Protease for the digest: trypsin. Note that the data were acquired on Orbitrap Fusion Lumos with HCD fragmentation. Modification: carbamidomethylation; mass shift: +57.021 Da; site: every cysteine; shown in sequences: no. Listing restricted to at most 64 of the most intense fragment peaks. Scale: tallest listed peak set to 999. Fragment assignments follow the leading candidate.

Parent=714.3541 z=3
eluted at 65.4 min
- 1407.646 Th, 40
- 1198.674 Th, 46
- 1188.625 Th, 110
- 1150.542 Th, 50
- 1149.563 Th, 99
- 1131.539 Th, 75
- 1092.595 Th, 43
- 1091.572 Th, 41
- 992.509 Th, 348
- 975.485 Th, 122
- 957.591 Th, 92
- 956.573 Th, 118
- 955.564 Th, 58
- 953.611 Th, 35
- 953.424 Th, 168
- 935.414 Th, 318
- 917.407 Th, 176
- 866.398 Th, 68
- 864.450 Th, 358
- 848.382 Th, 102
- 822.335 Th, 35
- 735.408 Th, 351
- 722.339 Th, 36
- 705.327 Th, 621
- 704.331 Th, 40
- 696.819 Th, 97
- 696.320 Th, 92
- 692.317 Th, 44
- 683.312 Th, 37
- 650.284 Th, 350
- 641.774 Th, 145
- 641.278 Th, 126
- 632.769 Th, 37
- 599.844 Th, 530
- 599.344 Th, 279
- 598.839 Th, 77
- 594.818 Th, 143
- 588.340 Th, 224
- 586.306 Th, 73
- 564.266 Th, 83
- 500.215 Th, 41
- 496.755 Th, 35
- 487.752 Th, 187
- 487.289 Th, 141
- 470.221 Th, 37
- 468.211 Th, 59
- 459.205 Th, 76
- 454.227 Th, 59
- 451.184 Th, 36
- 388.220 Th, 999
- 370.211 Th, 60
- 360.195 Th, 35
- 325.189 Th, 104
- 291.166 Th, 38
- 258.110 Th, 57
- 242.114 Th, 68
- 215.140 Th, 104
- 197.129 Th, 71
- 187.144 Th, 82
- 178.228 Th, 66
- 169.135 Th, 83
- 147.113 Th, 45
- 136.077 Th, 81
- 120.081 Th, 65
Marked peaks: y1 +K (147.113); y3 +GS (291.166); y4 +P (388.220); y5 +V (487.289); y6 +T (588.340); y7 +F (735.408); y8 +E (864.450); y9 +Q (992.509); y9^2 (496.755); y10 +V (1091.572); y11 +P (1188.625); y11^2 (594.818); b2 +IT (215.140); b5 +YGE (564.266); b7 +TG (722.339); b9 +GS (866.398); b10 +S (953.424); b12 +PV (1149.563); y4-H2O (370.211); y9-NH3 (975.485); y9-H2O^2 (487.752); y11-NH3^2 (586.306); b2-H2O (197.129); b3-H2O (360.195); b7-H2O (704.331); b9-H2O (848.382); b10-H2O (935.414); b12-H2O (1131.539); a2 (187.144); int(PGS) (242.114); int(QE) (258.110); int(PVQ) (325.189); int(TYGE) (451.184); int(PVQE) (454.227); Imm-F (120.081); Imm-Y (136.077)
Top candidate: ITYGETGGSSPVQEFTVPGSK [99%]
Formula: C94H145N23O34
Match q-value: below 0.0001